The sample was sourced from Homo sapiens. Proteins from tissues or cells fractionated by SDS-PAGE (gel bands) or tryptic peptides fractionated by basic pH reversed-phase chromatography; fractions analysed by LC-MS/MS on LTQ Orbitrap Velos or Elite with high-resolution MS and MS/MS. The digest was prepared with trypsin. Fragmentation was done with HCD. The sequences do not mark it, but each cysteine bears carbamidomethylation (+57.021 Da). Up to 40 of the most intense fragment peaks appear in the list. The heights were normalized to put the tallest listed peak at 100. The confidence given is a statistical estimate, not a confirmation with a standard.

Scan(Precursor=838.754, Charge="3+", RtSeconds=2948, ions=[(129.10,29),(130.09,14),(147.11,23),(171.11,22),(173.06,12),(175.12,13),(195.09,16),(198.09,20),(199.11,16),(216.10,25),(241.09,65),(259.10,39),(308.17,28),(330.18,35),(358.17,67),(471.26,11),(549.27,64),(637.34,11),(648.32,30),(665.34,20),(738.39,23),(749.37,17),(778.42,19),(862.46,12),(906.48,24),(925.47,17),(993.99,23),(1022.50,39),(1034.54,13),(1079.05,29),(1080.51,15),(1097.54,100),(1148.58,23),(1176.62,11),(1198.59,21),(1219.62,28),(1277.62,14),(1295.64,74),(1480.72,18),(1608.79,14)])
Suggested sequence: [Carbamyl]-TNVLGHLQQGGAPTPFDRNYGTK
Chance of being right: 99%
PTMs: carbamylation on the N-terminus
Elemental formula: C109H168N34O35
Calculated monoisotopic mass: 2513.2411 Da
Cleavages seen: 14 of 22
Protein: ATP-dependent 6-phosphofructokinase, liver type (PFKL, P17858)
Peak labels:
y9	1097.54
y11	1295.64
b3	358.17
b2-H2O	241.09
y9++	549.27
y19++	1022.50
b2	259.10
a3	330.18
y11++	648.32
y1-H2O	129.10
y20++	1079.05
internal LGH	308.17
b12	1219.62
b8	906.48
y6	738.39
y18++	993.99
y1	147.11
b11	1148.58
internal LG	171.11
y10	1198.59
b6	665.34
b7	778.42
y14	1480.72
y17++	925.47
internal PT	199.11
internal GH	195.09
y9-NH3	1080.51
y11-H2O	1277.62
y1-NH3	130.09
y15	1608.79
b9	1034.54
a6	637.34
b4	471.26